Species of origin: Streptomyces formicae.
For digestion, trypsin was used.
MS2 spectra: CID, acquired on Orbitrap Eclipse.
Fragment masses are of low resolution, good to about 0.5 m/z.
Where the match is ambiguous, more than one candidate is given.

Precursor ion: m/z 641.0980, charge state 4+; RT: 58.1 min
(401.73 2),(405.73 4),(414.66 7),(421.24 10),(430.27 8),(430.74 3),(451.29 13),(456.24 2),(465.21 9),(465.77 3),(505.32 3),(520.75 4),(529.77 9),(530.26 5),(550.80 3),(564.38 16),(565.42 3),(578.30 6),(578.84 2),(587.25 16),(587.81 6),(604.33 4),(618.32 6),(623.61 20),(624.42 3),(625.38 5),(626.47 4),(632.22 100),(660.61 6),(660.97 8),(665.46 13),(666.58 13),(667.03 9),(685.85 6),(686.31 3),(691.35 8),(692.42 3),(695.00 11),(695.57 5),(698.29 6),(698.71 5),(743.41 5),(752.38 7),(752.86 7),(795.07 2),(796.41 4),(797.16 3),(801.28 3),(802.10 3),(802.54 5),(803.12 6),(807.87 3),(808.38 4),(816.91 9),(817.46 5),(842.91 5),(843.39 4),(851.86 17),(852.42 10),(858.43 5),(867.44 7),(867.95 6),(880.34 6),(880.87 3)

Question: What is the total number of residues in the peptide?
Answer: Peptide length = 18 residues.

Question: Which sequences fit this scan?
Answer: (+304.21)-AEVSHTEDTITVDGHTIK(+304.21) [firm]

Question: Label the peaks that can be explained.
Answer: 451.29 -> y1, 465.21 -> b6++, 505.32 -> b2, 529.77 -> b7++, 564.38 -> y2, 565.42 -> y2 M+1, 604.33 -> b3, 665.46 -> y3, 667.03 -> b16+++, 691.35 -> b4, 692.42 -> b4 M+1, 695.00 -> y10++, 802.54 -> y4, 816.91 -> y12++, 851.86 -> b13++